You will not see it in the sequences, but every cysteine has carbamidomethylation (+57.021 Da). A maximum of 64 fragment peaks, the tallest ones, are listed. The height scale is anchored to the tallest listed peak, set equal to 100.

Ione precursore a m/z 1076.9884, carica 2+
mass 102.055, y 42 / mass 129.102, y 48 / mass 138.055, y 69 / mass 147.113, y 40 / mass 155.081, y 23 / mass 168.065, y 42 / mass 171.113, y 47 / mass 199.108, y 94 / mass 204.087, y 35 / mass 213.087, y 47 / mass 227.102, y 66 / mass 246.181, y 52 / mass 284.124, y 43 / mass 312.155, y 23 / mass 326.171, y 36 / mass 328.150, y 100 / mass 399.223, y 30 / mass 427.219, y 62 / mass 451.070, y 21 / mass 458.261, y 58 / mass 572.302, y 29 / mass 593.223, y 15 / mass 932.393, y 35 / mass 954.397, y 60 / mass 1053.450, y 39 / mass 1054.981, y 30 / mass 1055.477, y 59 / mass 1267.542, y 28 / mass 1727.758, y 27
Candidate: TPEVTCVVVDVSQENPDVK and a calcium ion in place of two protons (+37.947 Da), position not fixed by the fragments, probability 90%
Annotated peaks:
mass 102.055, y 42, ann imm E / mass 129.102, y 48, ann y1-H2O / mass 138.055, y 69, ann none / mass 147.113, y 40, ann y1 / mass 155.081, y 23, ann none / mass 168.065, y 42, ann none / mass 171.113, y 47, ann a2 / mass 199.108, y 94, ann b2 / mass 204.087, y 35, ann none / mass 213.087, y 47, ann int PD / mass 227.102, y 66, ann int PE / mass 246.181, y 52, ann y2 / mass 284.124, y 43, ann none / mass 312.155, y 23, ann int PDV / mass 326.171, y 36, ann int PEV / mass 328.150, y 100, ann b3 / mass 399.223, y 30, ann a4 / mass 427.219, y 62, ann b4 / mass 451.070, y 21, ann none / mass 458.261, y 58, ann y4 / mass 572.302, y 29, ann y5 / mass 593.223, y 15, ann none / mass 932.393, y 35, ann none / mass 954.397, y 60, ann none / mass 1053.450, y 39, ann y9 / mass 1054.981, y 30, ann none / mass 1055.477, y 59, ann none / mass 1267.542, y 28, ann y11 / mass 1727.758, y 27, ann none

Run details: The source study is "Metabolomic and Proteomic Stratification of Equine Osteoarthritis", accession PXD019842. The sample is from Equus caballus. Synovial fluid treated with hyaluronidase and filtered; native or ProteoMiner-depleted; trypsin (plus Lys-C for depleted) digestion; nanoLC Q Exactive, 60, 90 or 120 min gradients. Experimental condition: material: synovial fluid; extract: native (no depletion). Digestion enzyme: trypsin. The mass spectrometer used for acquisition was Q Exactive.